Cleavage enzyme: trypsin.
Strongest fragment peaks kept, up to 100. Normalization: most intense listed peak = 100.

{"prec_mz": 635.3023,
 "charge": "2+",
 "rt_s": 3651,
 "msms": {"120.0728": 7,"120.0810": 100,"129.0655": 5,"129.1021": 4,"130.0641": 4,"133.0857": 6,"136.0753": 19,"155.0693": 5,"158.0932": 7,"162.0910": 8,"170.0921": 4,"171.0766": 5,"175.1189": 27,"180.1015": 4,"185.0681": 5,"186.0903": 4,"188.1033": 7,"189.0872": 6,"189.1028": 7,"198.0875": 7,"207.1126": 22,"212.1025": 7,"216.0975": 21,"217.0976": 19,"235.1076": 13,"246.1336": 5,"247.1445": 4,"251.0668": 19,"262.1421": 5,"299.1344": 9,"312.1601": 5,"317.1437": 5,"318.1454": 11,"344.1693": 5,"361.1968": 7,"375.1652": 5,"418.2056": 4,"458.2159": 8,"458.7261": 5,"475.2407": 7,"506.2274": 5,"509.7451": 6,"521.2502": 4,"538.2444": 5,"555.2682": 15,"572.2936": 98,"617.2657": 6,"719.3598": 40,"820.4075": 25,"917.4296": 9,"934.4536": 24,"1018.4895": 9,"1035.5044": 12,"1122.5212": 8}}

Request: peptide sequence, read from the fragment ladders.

The neutral mass calculated from the precursor m/z 635.3023 and charge 2+ is 1268.590 Da.

y ions: C-terminus first, starting mass water plus a proton (19.018):
y1 175.1189: +156.1011 = R
y2 361.1968: +186.0779 = W
y3 475.2407: +114.0439 = N
y4 572.2936: +97.0529 = P
y5 719.3598: +147.0662 = F
y6 820.4075: +101.0477 = T
y7 934.4536: +114.0461 = N
y8 1035.5044: +101.0508 = T
y9 1122.5212: +87.0168 = S
MH+ - last y ion: 147.08 = F

This spectrum was matched to FSTNTFPNWR, which has a computed mass of 1268.594 Da.

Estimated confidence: high, 99%
Ions assigned: immonium F at 120.08, y1-NH3 at 158.09, int(ST-H2O) at 171.08, y1 at 175.12, int(TN-CO) at 188.10, int(ST) at 189.09, int(TN-H2O) at 198.09, a2 at 207.11, int(PN) at 212.10, int(TN) at 216.10, b2-H2O at 217.10, b2 at 235.11, int(TNT-H2O) at 299.13, int(TNT) at 317.14, b3-H2O at 318.15, y2-NH3 at 344.17, y2 at 361.20, y3-NH3 at 458.22, y7-H2O(2+) at 458.73, y3 at 475.24, y8-NH3(2+) at 509.75, y4-NH3 at 555.27, y4 at 572.29, y5 at 719.36, y6 at 820.41, y7-NH3 at 917.43, y7 at 934.45, y8 at 1035.50, y9 at 1122.52